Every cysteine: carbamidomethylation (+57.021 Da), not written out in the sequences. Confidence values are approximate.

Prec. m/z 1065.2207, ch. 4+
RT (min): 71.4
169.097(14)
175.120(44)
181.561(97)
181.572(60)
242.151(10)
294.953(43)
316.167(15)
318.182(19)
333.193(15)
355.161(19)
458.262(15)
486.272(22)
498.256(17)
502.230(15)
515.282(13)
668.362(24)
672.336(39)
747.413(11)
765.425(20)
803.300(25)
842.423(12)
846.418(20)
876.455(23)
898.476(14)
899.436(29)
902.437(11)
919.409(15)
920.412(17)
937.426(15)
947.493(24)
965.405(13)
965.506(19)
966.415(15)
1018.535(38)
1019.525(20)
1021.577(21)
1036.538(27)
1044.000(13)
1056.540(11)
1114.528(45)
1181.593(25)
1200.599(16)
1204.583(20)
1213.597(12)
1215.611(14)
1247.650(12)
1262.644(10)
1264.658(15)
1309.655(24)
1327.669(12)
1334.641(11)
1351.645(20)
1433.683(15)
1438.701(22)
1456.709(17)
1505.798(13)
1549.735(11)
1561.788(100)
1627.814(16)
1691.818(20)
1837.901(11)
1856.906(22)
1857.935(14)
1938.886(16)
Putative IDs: {"CK[Acetyl]NDNEPYCTK[Acetyl]FVTTYSQPYEDGYVSQGGYANYVR": 0.30}
Measured neutral mass: 4256.854 Da
Annotation: 175.12 y1 | 842.42 y7 | 899.44 y8 | 1114.53 y10 | 1213.60 y11 | 1433.68 y13 | 803.30 b6

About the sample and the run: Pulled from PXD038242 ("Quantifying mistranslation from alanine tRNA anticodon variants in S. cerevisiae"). Organism(s): Saccharomyces cerevisiae. Sample conditions: material: cells; medium: medium lacking leucine and uracil. The protease here was trypsin. The peptide ions were fragmented by HCD; the mass spectrometer was Orbitrap Eclipse.